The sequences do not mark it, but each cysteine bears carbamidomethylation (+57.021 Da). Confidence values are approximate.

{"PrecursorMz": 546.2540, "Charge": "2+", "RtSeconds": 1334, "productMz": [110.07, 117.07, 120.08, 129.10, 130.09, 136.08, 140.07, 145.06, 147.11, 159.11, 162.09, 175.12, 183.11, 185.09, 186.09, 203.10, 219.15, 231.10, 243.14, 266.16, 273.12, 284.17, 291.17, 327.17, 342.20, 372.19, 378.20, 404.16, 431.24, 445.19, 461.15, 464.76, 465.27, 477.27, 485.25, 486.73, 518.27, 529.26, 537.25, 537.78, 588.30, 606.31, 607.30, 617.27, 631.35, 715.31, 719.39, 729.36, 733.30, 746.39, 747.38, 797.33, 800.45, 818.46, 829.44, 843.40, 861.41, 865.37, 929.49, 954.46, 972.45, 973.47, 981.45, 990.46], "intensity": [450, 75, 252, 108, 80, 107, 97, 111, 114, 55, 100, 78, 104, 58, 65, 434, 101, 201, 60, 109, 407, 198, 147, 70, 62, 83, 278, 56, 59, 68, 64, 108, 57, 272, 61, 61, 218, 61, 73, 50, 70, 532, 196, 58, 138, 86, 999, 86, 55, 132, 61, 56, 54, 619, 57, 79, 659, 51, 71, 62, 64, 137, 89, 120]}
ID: TEDDLSFHK
Posterior probability: 99%
Could also be: n/a
Formula: C47H70N12O18
Calculated mass: 1090.4931 Da
Share of listed intensity explained: 39%
Bonds covered: 8 of 8
From protein: Tyrosine-protein kinase Fyn (Fyn, Q62844)
Residues: 97-105
Order not shown by the fragments: none
Fragment matches: 110.07 = immonium H | 120.08 = immonium F | 129.10 = y1-H2O | 130.09 = y1-NH3 | 147.11 = y1 | 203.10 = a2 | 231.10 = b2 | 266.16 = y2-H2O | 284.17 = y2 | 431.24 = y3 | 461.15 = b4 | 485.25 = int(LSFH) | 486.73 = y8-H2O++ | 518.27 = y4 | 537.25 = prec-H2O++ | 631.35 = y5 | 729.36 = y6-NH3 | 746.39 = y6 | 843.40 = y7-H2O | 861.41 = y7 | 972.45 = y8-H2O | 990.46 = y8
Probable co-eluting peptide: SGQVLEVSGSK/2 at m/z 545.79, with 145.06 = b2 | 273.12 = b3 | 291.17 = y3 | 372.19 = b4 | 378.20 = y4 | 477.27 = y5 | 606.31 = y6 | 719.39 = y7 | 818.46 = y8

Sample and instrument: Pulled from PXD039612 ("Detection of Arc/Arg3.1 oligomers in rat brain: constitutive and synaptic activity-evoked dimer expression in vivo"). The sample analysed here came from Rattus norvegicus. DSG-crosslinked tissue lysates immunoprecipitated (anti-Arc antibody or nanobody), SDS-PAGE, Coomassie-stained bands excised, in-gel trypsin digest; nanoLC C18 with Exploris 480, FAIMS (CV -45/-65 V), DDA. The protein sample was treated with trypsin for digestion. For these measurements the instrument was Orbitrap Exploris 480 and fragmentation was done by HCD.